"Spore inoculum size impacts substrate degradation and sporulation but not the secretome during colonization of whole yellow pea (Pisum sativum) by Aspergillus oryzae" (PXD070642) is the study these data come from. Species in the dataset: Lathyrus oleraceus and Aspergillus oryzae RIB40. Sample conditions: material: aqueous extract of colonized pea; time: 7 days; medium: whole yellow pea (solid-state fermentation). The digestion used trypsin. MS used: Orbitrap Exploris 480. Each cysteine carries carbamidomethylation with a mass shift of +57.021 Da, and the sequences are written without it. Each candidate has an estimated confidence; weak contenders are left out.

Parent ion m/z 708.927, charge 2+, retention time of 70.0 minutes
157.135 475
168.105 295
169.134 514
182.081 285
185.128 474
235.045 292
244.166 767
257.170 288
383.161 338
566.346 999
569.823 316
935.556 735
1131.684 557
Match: AITPVGPVPDILPK (probable, 90%)
Theoretical neutral mass: 1415.8388 Da | Matched intensity: 63% | Bond coverage: 4 of 13 | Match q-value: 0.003 | Protein match: DNA, SC012 (AO090012000247, Q2UDA9) | Residues: 149-162 | Protein's organism: Aspergillus oryzae | Neutral mass: 1415.839 Da
Annotated peaks:
m/z 157.14: a2
m/z 185.13: b2
m/z 244.17: y2
m/z 566.35: y11++
m/z 935.56: y9
m/z 1131.68: y11